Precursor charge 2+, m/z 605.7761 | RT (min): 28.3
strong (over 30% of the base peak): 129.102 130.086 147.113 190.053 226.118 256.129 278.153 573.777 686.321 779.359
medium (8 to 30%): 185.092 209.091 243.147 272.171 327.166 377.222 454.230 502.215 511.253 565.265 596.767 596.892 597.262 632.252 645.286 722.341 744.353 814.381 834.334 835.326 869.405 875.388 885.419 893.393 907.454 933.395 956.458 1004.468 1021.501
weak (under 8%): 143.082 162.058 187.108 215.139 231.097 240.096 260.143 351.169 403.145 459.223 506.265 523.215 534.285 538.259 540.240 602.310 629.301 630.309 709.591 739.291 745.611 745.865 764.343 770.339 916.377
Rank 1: (ac)-M(ox)NKGDTEVMK
Assignment confidence: 99%
Competing matches: none in contention
PTMs: acetylation on the N-terminus and oxidation on M1 | Calculated monoisotopic mass: 1209.5370 Da | Intensity explained: 62% | Protein match: Chromogranin-A (CHGA, P10645) | Precursor neutral mass: 1209.538 Da
Peak labels: 129.102 [y1-H2O]; 130.086 [y1-NH3]; 147.113 [y1]; 162.058 [a1]; 190.053 [b1]; 231.097 [int(TE)]; 240.096 [b2-CH4SO]; 243.147 [int(NK)]; 260.143 [y2-H2O]; 278.153 [y2]; 377.222 [y3]; 403.145 [int(GDTE)]; 454.230 [y8++]; 506.265 [y4]; 511.253 [y9++]; 540.240 [b5-CH4SO]; 573.777 [p-CH4SO++]; 596.767 [p-H2O++]; 597.262 [p-NH3++]; 722.341 [y6]; 779.359 [y7]; 834.334 [b7]; 869.405 [b8-CH4SO]; 907.454 [y8]; 916.377 [b8-NH3]; 933.395 [b8]; 1004.468 [y9-NH3]; 1021.501 [y9]

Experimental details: Biological source: Homo sapiens. Note that fragmentation was by HCD.